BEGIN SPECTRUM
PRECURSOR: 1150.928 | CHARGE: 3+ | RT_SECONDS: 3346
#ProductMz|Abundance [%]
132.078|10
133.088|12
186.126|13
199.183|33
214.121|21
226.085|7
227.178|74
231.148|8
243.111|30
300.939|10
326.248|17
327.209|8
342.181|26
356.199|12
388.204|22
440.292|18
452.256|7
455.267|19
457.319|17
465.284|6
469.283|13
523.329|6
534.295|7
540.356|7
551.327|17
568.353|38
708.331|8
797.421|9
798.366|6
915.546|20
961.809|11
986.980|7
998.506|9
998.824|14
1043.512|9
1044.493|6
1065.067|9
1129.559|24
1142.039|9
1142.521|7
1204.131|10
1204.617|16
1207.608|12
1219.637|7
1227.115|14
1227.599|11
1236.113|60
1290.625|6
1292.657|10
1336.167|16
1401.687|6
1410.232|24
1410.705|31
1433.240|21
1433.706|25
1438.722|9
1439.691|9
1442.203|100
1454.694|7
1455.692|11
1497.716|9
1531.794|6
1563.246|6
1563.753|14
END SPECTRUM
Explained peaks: 708.331 [y7]; 1219.637 [y12]; 797.421 [y15^2]; 986.980 [y18^2]; 1043.512 [y19^2]; 1129.559 [y21^2]; 1207.608 [y23^2]; 1236.113 [y24^2]; 1292.657 [y25^2]; 1336.167 [y26^2]; 1442.203 [y28^2]; 1563.246 [y30^2]; 227.178 [b2]; 326.248 [b3]; 440.292 [b4]; 568.353 [b5]; 186.126 [y2-H2O]; 388.204 [y3-H2O]; 1227.115 [y24-H2O^2]; 1227.599 [y24-NH3^2]; 1433.706 [y28-NH3^2]; 1497.716 [y29-NH3^2]; 551.327 [b5-NH3]; 199.183 [a2]; 540.356 [a5]; 214.121 [VN internal]; 243.111 [NQ internal]; 327.209 [LVN internal]; 342.181 [VNQ internal]; 455.267 [LVNQ internal]; 1563.753 [y30^2 M+1]
Call: ILVNQPDSIGGVGDIYTDAM[Oxidation]RPSLTLGTGSW[Oxidation]GK 35%
Precursor neutral mass: 3449.762 Da

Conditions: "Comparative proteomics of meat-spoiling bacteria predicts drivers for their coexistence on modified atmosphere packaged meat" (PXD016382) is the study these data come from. Sample details: material: bacterial cells; medium: meat simulation medium; time: exponential growth phase. Digestion enzyme: trypsin. Peptides were fragmented with HCD and the spectra were recorded on Q Exactive HF-X.